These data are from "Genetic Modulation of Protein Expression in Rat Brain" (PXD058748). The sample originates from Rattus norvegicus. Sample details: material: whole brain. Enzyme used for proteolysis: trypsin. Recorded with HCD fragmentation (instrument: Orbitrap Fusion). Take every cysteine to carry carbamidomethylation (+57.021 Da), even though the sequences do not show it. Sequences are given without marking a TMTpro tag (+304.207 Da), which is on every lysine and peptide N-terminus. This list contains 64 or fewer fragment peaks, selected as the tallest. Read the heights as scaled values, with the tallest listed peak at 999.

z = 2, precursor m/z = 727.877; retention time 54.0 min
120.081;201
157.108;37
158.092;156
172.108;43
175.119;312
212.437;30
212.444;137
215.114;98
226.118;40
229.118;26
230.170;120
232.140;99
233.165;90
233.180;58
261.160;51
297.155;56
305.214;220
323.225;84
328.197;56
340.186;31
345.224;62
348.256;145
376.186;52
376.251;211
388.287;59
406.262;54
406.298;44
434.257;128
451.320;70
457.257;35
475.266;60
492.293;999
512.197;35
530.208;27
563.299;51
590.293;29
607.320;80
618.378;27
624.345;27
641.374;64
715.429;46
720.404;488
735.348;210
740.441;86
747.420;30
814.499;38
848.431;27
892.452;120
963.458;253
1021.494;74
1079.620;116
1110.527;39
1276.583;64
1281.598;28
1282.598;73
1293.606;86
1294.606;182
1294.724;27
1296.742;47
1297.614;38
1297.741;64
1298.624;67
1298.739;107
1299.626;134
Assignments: {"120.081": "F immonium", "157.108": "y1-18", "158.092": "y1-17", "175.119": "y1", "215.114": "y2-17", "229.118": "internal-DL", "232.140": "y2", "233.165": "internal-FL-28", "261.160": "internal-FL", "305.214": "tag ion", "328.197": "y3-17", "345.224": "y3", "376.186": "internal-LDF", "406.262": "a1", "434.257": "b1", "475.266": "y4-17", "492.293": "y4", "563.299": "b2", "590.293": "y5-17", "607.320": "y5", "720.404": "y6", "735.348": "b4", "848.431": "b5", "892.452": "y8", "963.458": "b6", "1021.494": "y9", "1110.527": "b7"}
First choice: EEGDLDFLGR
Conf.: near certain, 99%
Modified residues: only the fixed ones
Formula: C57[13C]7H100N14[15N]2O22
Share of listed intensity explained: 61%
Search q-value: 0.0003
From protein: RNA binding motif protein 6 (Rbm6, A0A8I6A326)
Location: 388-397
Residues the ladder does not order: G3-D4